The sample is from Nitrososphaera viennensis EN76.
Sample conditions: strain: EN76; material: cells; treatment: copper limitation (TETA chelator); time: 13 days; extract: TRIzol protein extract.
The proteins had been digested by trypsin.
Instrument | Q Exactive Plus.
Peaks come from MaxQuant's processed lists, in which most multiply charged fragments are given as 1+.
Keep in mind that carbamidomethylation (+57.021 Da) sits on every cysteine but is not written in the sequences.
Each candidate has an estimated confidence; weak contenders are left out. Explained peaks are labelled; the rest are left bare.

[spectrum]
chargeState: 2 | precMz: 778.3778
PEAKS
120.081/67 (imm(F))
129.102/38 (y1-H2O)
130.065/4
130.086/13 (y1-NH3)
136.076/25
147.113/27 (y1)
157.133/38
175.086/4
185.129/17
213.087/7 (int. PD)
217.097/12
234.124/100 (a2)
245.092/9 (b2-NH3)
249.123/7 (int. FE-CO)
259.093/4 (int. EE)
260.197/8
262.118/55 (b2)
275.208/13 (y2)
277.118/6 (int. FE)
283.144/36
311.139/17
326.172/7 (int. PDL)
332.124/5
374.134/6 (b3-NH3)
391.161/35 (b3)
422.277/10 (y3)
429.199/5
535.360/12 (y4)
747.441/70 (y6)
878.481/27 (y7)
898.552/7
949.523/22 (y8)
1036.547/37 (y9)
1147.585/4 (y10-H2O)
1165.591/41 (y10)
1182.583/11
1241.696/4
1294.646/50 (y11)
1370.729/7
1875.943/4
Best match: NFEESAMPDLFKK
Match confidence: 0.99
Close rivals: none
Modified residues: none
Chemical formula: C70H106N16O22S
Calculated mass: 1554.7388 Da
Error: +1.4 ppm
Share of listed intensity explained: 77%
Cleavages seen: 10 of 12
Source protein: Cysteine synthase (cysM2, A0A060HED8)
Organism: Nitrososphaera viennensis
Precursor neutral mass: 1554.741 Da
Stretches of unproven order: N1-F2, P8-D9